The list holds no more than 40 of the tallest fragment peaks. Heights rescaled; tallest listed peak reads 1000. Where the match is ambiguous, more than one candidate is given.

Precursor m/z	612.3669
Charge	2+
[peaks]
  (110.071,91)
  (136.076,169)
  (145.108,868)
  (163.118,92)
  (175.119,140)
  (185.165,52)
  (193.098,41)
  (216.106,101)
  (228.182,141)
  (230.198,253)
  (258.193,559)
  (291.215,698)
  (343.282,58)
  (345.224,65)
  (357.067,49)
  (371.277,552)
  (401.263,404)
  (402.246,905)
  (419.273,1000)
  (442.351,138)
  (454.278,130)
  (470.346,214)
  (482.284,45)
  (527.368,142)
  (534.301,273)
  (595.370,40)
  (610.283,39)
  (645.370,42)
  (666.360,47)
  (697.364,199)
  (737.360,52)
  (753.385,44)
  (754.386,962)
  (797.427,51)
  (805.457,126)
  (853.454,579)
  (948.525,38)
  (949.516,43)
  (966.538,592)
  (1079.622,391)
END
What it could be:
#1 [iTRAQ4plex]-ILVGYDQK[iTRAQ4plex]: very high, 99%
Formula: C51[13C]6H94N12[15N]2O15
Calculated monoisotopic mass: 1222.7165 Da
Mass error: +2.2 ppm
Order not fixed by the main ion series: none
Ion assignments:
  136.076 immonium Y
  145.108 tag ion
  230.198 a1
  258.193 b1
  291.215 y1
  343.282 a2
  371.277 b2
  401.263 y2-H2O
  402.246 y2-NH3
  419.273 y2
  442.351 a3
  470.346 b3
  527.368 b4
  534.301 y3
  697.364 y4
  737.360 y5-NH3
  754.386 y5
  805.457 b6
  853.454 y6
  948.525 y7-H2O
  949.516 y7-NH3
  966.538 y7

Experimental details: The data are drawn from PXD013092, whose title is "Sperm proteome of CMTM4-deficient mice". Organism(s): Mus musculus. The sample: material: sperm; itraq mix: Cmtm4 knockout and wild type. The digestion used trypsin. Instrument = Q Exactive.